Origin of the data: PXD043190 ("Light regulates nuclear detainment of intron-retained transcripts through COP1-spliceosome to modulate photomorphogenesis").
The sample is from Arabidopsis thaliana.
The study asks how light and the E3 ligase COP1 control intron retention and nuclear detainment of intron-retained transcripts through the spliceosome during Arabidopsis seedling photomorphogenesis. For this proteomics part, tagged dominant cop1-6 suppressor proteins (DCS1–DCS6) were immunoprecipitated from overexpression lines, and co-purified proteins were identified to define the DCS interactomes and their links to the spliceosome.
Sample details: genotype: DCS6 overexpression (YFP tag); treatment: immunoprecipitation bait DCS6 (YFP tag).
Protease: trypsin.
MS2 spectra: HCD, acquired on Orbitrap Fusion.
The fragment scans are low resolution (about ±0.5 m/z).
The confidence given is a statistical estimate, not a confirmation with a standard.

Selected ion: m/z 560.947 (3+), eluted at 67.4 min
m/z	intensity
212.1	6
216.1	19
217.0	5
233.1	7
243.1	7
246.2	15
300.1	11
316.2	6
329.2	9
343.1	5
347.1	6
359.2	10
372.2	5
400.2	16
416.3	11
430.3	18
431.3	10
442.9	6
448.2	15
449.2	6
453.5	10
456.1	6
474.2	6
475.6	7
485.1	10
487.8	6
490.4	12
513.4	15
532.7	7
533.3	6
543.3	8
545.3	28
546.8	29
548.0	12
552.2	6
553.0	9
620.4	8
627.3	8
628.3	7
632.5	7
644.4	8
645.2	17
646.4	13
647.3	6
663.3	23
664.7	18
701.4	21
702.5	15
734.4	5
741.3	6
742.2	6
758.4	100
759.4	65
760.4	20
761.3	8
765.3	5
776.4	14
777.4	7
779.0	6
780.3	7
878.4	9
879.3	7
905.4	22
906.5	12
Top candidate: SQMNSDLFGGVDAIVK 0.99
Modifications: none
Intensity explained: 41%
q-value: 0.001
Cleavage: one end was not made by the enzyme
Order not fixed by the main ion series: S1-Q2, N4-D6, V15-K16
Explained peaks:
212.1	6	?
216.1	19	b_2
217.0	5	?
233.1	7	?
243.1	7	?
246.2	15	y_2
300.1	11	?
316.2	6	?
329.2	9	b_3-H2O
343.1	5	?
347.1	6	b_3
359.2	10	y_3
372.2	5	?
400.2	16	?
416.3	11	?
430.3	18	y_4
431.3	10	?
442.9	6	?
448.2	15	?
449.2	6	?
453.5	10	y_9++ or b_8-H2O++
456.1	6	?
474.2	6	?
475.6	7	?
485.1	10	?
487.8	6	?
490.4	12	?
513.4	15	?
532.7	7	?
533.3	6	?
543.3	8	?
545.3	28	y_5
546.8	29	?
548.0	12	?
552.2	6	?
553.0	9	?
620.4	8	?
627.3	8	?
628.3	7	?
632.5	7	?
644.4	8	y_6
645.2	17	b_6-H2O
646.4	13	?
647.3	6	?
663.3	23	b_6
664.7	18	?
701.4	21	y_7
702.5	15	?
734.4	5	?
741.3	6	?
742.2	6	?
758.4	100	y_8
759.4	65	?
760.4	20	?
761.3	8	?
765.3	5	?
776.4	14	b_7
777.4	7	b_7 M+1
779.0	6	?
780.3	7	?
878.4	9	?
879.3	7	?
905.4	22	y_9
906.5	12	y_9 M+1